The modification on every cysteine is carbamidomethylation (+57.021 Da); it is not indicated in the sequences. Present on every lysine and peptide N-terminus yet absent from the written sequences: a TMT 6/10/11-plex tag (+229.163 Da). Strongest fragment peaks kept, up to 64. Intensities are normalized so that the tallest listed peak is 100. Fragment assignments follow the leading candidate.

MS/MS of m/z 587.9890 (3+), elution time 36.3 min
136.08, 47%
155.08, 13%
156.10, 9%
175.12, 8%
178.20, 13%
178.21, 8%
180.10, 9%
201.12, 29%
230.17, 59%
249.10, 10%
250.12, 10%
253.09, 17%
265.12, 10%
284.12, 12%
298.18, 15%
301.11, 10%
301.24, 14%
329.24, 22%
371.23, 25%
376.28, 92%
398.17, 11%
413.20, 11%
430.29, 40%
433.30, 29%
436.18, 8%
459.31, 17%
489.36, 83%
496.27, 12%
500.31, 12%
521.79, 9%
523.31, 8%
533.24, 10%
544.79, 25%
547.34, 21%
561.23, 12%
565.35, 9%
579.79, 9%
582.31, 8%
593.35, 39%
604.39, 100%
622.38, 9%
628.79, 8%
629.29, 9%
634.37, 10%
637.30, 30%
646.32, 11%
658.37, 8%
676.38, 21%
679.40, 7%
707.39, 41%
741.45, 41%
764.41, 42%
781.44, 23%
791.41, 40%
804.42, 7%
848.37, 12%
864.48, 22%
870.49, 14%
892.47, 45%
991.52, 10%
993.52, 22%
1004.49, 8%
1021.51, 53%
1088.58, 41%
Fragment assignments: y3 (604.39); y1 (376.28); y2 (489.36); whole tag (230.17); b7 (1021.51); imm. Y (136.08); b6 (892.47); b5 (764.41); b4 (707.39); y4 (741.45); b2 (430.29); b3 (593.35); b9(2+) (637.30); y4(2+) (371.23); b1 (329.24); a6 (864.48); a7 (993.52); HD internal (253.09); y5 (870.49); a1 (301.24); TY internal (265.12); b8(2+) (579.79); a3 (565.35); b9-NH3(2+)+i (629.29); b7-NH3 (1004.49); TYNG internal (436.18); b9-NH3(2+) (628.79); precursor-NH3(3+) (582.31); a4 (679.40)
Peptide call: VTYNGQEHDIK, 0.99
Formula: C72[13C]8H126N18[15N]2O24; Share of listed intensity explained: 64%; Cleavages seen: 10 of 10; Taxon: Mus musculus; Peptide ends: one end was not made by the enzyme; Residues whose order the peaks leave open: none

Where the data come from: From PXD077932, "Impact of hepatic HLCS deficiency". Taxonomy: Mus musculus. The sample: run type: fraction series; material: liver; genotype: Hlcs floxed; time: 24 h fasted; tmt mix: eGFP-injected control and iCre-injected Hlcs liver knockout; fraction: 14. The protein sample was treated with trypsin for digestion. Data were collected with HCD fragmentation on Orbitrap Fusion Lumos.